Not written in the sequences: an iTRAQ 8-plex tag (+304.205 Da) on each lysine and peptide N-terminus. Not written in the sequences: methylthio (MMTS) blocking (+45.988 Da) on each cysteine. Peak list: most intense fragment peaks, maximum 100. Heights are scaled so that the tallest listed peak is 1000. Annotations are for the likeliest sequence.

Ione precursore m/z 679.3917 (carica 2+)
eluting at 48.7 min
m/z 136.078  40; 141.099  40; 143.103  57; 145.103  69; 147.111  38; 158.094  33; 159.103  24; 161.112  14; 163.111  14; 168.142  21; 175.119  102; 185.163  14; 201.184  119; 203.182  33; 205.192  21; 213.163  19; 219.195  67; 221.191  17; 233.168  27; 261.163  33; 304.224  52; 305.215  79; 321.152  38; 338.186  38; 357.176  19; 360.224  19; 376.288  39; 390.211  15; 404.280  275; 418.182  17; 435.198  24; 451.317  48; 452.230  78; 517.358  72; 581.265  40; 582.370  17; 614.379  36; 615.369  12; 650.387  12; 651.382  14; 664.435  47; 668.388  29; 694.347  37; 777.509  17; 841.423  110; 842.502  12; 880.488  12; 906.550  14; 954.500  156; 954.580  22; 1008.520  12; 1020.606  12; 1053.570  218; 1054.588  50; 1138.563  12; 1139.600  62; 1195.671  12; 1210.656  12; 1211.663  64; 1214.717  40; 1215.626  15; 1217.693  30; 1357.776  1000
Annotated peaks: 175.12 (y1+) | 338.19 (y2+) | 452.23 (y3+) | 581.27 (y4+) | 694.35 (y5+) | 841.42 (y6+) | 954.50 (y7+) | 404.28 (b1+) | 517.36 (b2+) | 664.44 (b3+) | 777.51 (b4+) | 906.55 (b5+) | 1020.61 (b6+) | 158.09 (y1-NH3+) | 321.15 (y2-NH3+) | 435.20 (y3-NH3+) | 376.29 (a1+) | 1357.78 (precursor+) | 357.18 (int(LEN)) | 136.08 (Imm-Y)
Match: VIFLENYR
Est. probability: 99%
Chemical formula: C57[13C]7H100N15[15N]O16
Bond coverage: 7 of 7
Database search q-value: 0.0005

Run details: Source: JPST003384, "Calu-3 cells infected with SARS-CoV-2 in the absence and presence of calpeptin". Species: Homo sapiens. Sample details: strain: Calu-3; material: cells. Peptides were generated by digestion with trypsin. For these measurements the instrument was TripleTOF 5600.